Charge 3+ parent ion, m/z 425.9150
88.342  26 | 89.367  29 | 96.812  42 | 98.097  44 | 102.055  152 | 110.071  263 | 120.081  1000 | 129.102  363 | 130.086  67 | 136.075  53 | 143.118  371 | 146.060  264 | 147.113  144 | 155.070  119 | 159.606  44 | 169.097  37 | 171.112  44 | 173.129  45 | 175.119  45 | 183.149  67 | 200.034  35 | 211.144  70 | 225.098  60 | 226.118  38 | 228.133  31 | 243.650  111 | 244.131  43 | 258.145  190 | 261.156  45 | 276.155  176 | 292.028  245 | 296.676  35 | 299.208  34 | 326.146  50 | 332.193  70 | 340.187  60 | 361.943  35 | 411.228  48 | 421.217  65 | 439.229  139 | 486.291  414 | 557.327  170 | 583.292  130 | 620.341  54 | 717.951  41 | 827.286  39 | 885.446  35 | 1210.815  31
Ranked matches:
- (cam)-IKSSFVAPLEK [0.80]
- IK(cam)SSFVAPLEK [0.05]
Protein match: Pigment epithelium-derived factor (SERPINF1, P36955) | Location: 150-160 | Protein's organism: Homo sapiens
Matched peaks for the leading candidate:
y1: 147.113
y2: 276.155
y4: 486.291
y4++: 243.650
y5: 557.327
b1: 171.112
b2: 299.208
b5: 620.341
y1-H2O: 129.102
y1-NH3: 130.086
y2-H2O: 258.145
b4-H2O++: 228.133
a1: 143.118
int(AP): 169.097
int(PL-CO): 183.149
int(PL): 211.144
int(PLE): 340.187
immonium E: 102.055
immonium F: 120.081

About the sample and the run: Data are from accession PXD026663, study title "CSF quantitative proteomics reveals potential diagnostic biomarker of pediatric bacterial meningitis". The sample comes from Homo sapiens. The sample: material: cerebrospinal fluid. The protein sample was treated with trypsin for digestion. What were the spectra measured on? Q Exactive. Note that fragments of known charge are reported as if singly charged.